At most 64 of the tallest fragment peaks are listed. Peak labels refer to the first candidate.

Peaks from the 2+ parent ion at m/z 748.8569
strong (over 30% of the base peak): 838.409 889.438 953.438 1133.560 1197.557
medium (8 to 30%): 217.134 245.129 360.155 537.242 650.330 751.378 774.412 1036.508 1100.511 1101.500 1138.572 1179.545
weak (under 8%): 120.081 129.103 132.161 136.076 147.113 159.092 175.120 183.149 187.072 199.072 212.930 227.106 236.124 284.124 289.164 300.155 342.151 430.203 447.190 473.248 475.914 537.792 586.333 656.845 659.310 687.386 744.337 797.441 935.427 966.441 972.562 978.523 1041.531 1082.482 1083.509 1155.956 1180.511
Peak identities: imm(F) at 120.081; y1 at 175.120; b2 at 187.072; internal PF-CO at 217.134; internal PF at 245.129; y2 at 289.164; b3 at 300.155; internal PFD at 360.155; internal PFDS at 447.190; y4-CH4SO at 473.248; y4 at 537.242; y5-CH4SO at 586.333; y5 at 650.330; b6 at 659.310; y6 at 751.378; y7-CH4SO at 774.412; y7 at 838.409; y8-CH4SO at 889.438; y8-H2O at 935.427; y8 at 953.438; y9-CH4SO at 1036.508; y9-H2O at 1082.482; y9 at 1100.511; y10-CH4SO at 1133.560; y10-H2O at 1179.545; y10 at 1197.557
Leading candidate: ADIPFDSTLTM(ox)NR
Certainty: very strong, 99%
Modified residues: oxidation on M11 | Theoretical neutral mass: 1495.6977 Da | Error: +1.0 ppm | Protein match: peptidylprolyl isomerase (LOC113509019, A0A7E5X637) | Protein positions: 133-145 | Species: Trichoplusia ni | Residues whose order the peaks leave open: A1-D2, T10-M11

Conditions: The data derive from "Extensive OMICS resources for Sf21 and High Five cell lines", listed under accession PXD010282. The study's record names Spodoptera frugiperda and Trichoplusia ni. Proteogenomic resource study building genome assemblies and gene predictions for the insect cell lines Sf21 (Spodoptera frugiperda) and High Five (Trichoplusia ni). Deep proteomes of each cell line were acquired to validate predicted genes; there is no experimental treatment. Experimental condition: strain: High Five; material: cells; extract: tryptic peptides, high pH reversed-phase prefractionated; method: MaxQuant Andromeda peak list, HCD FTMS. Proteins were digested with trypsin. Fragments with a clear isotope pattern were recalculated as singly charged ions.